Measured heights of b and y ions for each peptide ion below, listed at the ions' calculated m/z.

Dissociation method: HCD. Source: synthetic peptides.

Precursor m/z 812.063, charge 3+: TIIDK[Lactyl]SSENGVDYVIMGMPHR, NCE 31
175.12 52 y1
215.14 75 b2
312.18 8 y2
328.22 7 b3
364.67 4 y6 2+
409.23 77 y3
421.21 2 y7 2+
443.25 8 b4
540.27 19 y4
559.27 22 b10 2+
597.29 87 y5
608.81 11 b11 2+
643.37 1 b5
659.33 5 y11 2+
666.32 6 b12 2+
728.33 55 y6
730.40 9 b6
809.38 3 y14 2+
817.43 4 b7
841.42 100 y7
852.90 7 y15 2+
940.49 21 y8
946.47 13 b8
1053.98 4 y18 2+
1103.55 28 y9
1110.52 5 y19 2+
1117.54 5 b10
1216.61 5 b11
1218.58 35 y10
1317.64 7 y11
1331.63 2 b12
1374.67 16 y12
1488.71 2 y13
1593.76 4 b14
1704.78 2 y15

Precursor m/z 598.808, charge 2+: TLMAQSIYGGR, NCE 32
175.12 9 y1
215.14 100 b2
232.14 4 y2
289.16 17 y3
346.18 17 b3
390.70 4 y7 2+
417.22 6 b4
426.22 1 y8 2+
452.23 32 y4
491.74 1 y9 2+
545.28 1 b5
548.28 1 y10 2+
565.31 15 y5
632.31 1 b6
652.34 58 y6
745.39 1 b7
780.40 47 y7
851.44 75 y8
982.48 80 y9
1095.56 1 y10

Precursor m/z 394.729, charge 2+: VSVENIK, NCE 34
147.11 47 y1
187.11 57 b2
260.20 35 y2
286.18 1 b3
374.24 42 y3
415.22 3 b4
503.28 53 y4
602.35 47 y5
642.35 2 b6
689.38 100 y6

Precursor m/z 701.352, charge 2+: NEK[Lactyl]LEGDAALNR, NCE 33
175.12 17 y1
244.09 11 b2
289.16 7 y2
402.25 7 y3
444.21 72 b3
473.28 10 y4
544.32 38 y5
557.29 4 b4
659.35 8 y6
716.37 55 y7
845.41 100 y8
958.50 85 y9
1158.61 27 y10

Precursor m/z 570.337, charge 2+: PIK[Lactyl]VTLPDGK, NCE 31
147.11 55 y1
204.13 74 y2
211.14 30 b2
319.16 6 y3
411.26 73 b3
416.21 100 y4
465.27 3 y8 2+
510.33 20 b4
521.81 14 y9 2+
529.30 15 y5
611.38 12 b5
630.35 30 y6
724.46 6 b6
729.41 39 y7
929.53 54 y8
936.54 6 b8
1042.61 11 y9

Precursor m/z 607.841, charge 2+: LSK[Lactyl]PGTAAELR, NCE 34
175.12 5 y1
201.12 2 b2
288.20 7 y2
399.72 8 b8 2+
401.24 3 b3
407.72 6 y8 2+
417.25 1 y3
488.28 2 y4
507.78 6 y9 2+
559.32 3 y5
660.37 3 y6
717.39 9 y7
798.44 13 b8
814.44 100 y8
1014.56 5 y9
1101.59 2 y10

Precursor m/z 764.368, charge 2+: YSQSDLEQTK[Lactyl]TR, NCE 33
175.12 33 y1
251.10 12 b2
276.17 14 y2
476.28 15 y3
577.33 34 y4
581.22 4 b5
705.39 45 y5
834.43 67 y6
947.52 49 y7
1062.54 45 y8
1149.57 100 y9
1277.63 13 y10
1364.67 11 y11

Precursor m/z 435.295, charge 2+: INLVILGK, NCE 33
147.11 49 y1
204.13 79 y2
228.13 91 b2
317.22 100 y3
341.22 16 b3
430.30 77 y4
440.29 35 b4
529.37 35 y5
553.37 5 b5
642.45 40 y6
756.50 48 y7

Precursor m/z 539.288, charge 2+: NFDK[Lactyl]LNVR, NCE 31
175.12 32 y1
262.12 18 b2
274.19 16 y2
351.22 4 y5 2+
377.15 5 b3
388.23 30 y3
408.73 3 y6 2+
482.27 8 y7 2+
501.31 45 y4
577.26 3 b4
690.35 3 b5
701.43 41 y5
816.46 100 y6
963.53 7 y7

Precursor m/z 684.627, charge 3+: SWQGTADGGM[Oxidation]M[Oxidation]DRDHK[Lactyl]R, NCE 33
175.12 31 y1
274.12 100 b2
375.24 7 y2
392.21 13 y5 2+
402.18 11 b3
459.20 8 b4
512.29 58 y3
560.25 4 b5
653.78 64 y10 2+
711.30 27 y11 2+
746.82 22 y12 2+
783.42 8 y5
797.34 21 y13 2+
825.85 87 y14 2+
889.88 49 y15 2+